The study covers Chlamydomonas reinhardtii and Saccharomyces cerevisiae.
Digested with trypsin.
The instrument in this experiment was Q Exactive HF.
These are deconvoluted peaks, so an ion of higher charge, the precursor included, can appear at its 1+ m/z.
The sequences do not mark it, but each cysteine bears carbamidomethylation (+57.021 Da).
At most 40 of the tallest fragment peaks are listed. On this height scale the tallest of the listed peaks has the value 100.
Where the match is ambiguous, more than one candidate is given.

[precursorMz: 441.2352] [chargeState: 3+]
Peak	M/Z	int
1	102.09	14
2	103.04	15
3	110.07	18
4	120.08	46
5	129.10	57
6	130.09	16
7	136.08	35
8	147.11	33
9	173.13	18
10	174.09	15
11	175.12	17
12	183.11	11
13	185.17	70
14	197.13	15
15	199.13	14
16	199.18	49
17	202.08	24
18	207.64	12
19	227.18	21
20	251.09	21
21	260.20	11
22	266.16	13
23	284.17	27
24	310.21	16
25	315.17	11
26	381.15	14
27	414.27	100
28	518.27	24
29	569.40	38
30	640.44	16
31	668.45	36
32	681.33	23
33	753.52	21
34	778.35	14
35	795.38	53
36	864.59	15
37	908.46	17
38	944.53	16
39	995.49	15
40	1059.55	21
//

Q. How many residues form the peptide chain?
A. It has 11 residues.

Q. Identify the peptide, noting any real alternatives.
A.
#1 IVNSINYSFHK - 99%

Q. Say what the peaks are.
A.
a2: 185.17
y1-H2O: 129.10
y6: 795.38
F immonium: 120.08
Y immonium: 136.08
y1: 147.11
y2: 284.17
y4: 518.27
y5: 681.33
H immonium: 110.07
y7: 908.46
y1-NH3: 130.09
y8: 995.49
y6-NH3: 778.35
y2-H2O: 266.16
NSI internal: 315.17

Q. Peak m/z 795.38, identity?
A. Peak m/z 795.38 -> y6: the last 6 residues (NYSFHK), charge 1+.

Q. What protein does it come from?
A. Very-long-chain 3-oxoacyl-CoA reductase (IFA38, P38286, Saccharomyces cerevisiae), residues 320 to 330.

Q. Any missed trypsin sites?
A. No, none.

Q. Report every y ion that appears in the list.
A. y1, y2, y4, y5, y6, y7 and y8.